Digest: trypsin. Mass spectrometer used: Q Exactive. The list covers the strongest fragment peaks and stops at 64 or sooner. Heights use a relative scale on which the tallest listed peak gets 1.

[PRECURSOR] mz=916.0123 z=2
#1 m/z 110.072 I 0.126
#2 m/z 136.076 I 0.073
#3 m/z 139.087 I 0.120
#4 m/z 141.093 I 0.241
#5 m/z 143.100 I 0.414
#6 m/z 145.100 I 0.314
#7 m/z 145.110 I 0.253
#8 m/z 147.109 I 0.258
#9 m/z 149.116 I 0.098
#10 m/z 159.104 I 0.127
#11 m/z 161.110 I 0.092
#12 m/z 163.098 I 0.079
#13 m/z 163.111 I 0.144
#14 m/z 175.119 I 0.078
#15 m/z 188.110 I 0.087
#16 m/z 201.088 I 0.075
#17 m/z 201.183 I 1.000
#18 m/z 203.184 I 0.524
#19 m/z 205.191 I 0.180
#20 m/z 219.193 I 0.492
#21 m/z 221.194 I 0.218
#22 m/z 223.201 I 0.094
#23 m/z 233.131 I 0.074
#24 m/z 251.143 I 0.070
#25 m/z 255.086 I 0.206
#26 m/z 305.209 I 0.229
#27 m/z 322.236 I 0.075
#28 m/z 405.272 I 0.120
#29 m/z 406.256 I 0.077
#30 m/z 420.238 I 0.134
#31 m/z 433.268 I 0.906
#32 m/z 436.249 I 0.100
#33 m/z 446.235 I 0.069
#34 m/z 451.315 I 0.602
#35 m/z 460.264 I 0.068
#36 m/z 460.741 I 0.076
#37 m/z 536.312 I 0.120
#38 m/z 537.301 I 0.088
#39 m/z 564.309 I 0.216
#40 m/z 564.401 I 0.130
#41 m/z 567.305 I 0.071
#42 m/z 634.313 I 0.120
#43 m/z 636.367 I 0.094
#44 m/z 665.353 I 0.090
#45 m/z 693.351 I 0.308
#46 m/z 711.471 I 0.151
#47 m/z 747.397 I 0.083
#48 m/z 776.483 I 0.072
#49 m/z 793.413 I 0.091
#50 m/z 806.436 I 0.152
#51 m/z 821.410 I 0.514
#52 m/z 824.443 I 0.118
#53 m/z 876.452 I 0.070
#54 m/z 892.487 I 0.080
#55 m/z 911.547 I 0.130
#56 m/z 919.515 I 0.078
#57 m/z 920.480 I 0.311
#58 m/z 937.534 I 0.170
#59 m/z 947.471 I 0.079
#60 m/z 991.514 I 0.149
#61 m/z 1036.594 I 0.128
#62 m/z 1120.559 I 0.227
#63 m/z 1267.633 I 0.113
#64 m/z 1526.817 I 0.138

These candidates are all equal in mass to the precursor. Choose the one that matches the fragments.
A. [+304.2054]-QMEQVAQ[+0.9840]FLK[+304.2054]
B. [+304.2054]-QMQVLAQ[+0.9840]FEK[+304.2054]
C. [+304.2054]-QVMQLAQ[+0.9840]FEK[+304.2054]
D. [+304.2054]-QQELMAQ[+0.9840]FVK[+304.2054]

A - [+304.2054]-QMEQVAQ[+0.9840]FLK[+304.2054]. Matches (b and y ions) = 12 for A, 3 for B, 2 for C and 2 for D.

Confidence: firm
Interpreted peaks: cleaved tag = 305.209, a1 = 405.272, b1 = 433.268, y1 = 451.315, a2 = 536.312, b2 = 564.309, y2 = 564.401, a3 = 665.353, b3 = 693.351, y3 = 711.471, a4 = 793.413, b4 = 821.410, a5 = 892.487, y5 = 911.547, b5 = 920.480, b6 = 991.514, b7 = 1120.559, b8 = 1267.633